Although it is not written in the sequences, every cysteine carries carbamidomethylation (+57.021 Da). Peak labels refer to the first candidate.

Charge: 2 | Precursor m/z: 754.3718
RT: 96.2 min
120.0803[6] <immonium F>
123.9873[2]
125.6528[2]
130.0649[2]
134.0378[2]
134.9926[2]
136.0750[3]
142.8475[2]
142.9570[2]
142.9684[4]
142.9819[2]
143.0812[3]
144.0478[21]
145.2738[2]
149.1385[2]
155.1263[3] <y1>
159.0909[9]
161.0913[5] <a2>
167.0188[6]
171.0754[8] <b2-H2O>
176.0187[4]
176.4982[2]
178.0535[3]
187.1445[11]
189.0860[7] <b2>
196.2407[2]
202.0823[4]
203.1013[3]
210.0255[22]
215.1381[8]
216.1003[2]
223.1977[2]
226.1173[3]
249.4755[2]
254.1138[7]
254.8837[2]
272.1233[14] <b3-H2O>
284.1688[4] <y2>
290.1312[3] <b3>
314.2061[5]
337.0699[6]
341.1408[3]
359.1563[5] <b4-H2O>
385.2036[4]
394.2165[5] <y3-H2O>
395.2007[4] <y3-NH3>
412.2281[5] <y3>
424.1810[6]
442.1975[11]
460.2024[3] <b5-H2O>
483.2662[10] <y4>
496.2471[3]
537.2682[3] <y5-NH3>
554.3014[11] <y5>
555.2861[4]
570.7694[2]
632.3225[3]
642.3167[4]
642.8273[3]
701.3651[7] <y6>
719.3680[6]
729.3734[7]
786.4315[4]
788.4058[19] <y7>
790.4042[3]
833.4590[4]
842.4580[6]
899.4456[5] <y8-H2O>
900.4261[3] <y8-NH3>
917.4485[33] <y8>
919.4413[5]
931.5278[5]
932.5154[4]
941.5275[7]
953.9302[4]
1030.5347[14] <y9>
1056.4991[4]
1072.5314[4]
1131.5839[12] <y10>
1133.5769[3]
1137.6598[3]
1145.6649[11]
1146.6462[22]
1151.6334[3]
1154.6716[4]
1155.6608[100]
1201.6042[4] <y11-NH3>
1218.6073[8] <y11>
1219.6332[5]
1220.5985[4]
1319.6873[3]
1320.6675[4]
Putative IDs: {"STTSTIESFAAQEK[Label:13C(6)15N(2)]": 0.99}
PTMs: a heavy SILAC label on K14
Molecular formula: C57[13C]6H102N14[15N]2O26
Calculated monoisotopic mass: 1506.7293 Da
Precursor mass error: -0.2 ppm
Share of listed intensity explained: 32%
Source protein: Luc7-like protein 3 (LUC7L3, O95232)
Position in protein: 174-187
Protein's organism: Homo sapiens
Order taken from the database: S1-T2

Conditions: Sample from Homo sapiens. Conditions of this sample: strain: HEK293T; material: cells; extract: FLAG pull-down of PP7-tagged RNA. The peptides result from digestion with trypsin. Spectra from Orbitrap Fusion, fragmentation method HCD.